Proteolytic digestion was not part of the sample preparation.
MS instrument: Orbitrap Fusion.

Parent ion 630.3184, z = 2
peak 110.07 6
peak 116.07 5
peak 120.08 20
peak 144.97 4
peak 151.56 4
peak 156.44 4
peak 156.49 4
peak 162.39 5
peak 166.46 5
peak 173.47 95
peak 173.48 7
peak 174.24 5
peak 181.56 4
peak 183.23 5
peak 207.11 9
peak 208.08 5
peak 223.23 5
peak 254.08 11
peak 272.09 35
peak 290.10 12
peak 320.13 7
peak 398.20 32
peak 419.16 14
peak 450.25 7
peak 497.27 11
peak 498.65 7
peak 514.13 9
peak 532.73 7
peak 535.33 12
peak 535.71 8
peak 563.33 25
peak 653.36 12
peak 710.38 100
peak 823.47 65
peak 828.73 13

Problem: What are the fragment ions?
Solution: 398.20 is y3 +HLE | 497.27 is y4 +V | 653.36 is y6 +GV | 710.38 is y7 +G | 823.47 is y8 +L | 290.10 is b3 +DSS | 272.09 is b3-H2O | 419.16 is b4-H2O | 110.07 is H immonium | 120.08 is F immonium

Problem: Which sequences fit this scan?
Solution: DSSFLGGVVHLE
P(correct): 0.99

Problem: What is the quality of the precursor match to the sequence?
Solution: With a calculated m/z of 630.3170, the error comes to +2.3 ppm.

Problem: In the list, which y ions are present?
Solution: y3, y4, y6, y7 and y8.

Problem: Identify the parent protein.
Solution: Tumor necrosis factor ligand superfamily member 14 (TNFSF14, O43557), residues 199 to 210.

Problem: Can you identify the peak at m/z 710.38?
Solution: m/z 710.38 is identified as y7, representing the last 7 residues (GGVVHLE), charge 1+.